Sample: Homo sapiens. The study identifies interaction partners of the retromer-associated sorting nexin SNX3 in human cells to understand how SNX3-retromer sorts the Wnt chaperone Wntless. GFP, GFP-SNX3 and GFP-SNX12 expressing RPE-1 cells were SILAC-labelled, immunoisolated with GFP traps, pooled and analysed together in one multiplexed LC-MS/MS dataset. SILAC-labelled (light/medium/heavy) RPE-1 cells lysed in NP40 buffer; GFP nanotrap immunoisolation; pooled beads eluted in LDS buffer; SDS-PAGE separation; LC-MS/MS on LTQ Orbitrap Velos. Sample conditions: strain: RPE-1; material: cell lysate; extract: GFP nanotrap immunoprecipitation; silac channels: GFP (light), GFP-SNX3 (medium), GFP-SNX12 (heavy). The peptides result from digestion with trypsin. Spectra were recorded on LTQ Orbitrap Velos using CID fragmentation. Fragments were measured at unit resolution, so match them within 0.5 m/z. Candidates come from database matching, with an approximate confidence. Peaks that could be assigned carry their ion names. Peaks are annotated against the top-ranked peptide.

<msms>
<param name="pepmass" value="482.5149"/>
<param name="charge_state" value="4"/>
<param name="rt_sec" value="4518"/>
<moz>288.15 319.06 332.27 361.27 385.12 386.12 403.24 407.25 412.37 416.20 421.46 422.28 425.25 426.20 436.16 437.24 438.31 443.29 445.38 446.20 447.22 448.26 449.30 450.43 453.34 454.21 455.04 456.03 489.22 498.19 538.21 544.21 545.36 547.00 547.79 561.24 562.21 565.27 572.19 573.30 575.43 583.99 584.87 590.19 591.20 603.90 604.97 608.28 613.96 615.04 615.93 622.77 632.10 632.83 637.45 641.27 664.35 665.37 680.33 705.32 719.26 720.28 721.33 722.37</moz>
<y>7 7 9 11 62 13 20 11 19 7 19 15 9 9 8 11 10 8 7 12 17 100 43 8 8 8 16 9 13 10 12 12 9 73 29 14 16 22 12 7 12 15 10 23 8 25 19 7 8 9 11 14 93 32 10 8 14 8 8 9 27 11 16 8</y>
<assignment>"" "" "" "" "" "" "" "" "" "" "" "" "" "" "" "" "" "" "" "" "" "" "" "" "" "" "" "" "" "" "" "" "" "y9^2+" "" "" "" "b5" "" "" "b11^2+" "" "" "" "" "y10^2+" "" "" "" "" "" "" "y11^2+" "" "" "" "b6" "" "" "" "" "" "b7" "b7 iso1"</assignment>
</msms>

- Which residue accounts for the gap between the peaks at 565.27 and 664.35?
  Taking the difference yields 99.08, in agreement with valine (V), residue mass 99.07.

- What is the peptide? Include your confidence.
  K[+8.0142]ILDSVGIEADDDR[+10.0083]LNK[+8.0142] (0.98)

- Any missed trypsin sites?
  None.

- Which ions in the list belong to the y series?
  y9, y10 and y11.

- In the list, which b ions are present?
  b5, b6, b7 and b11.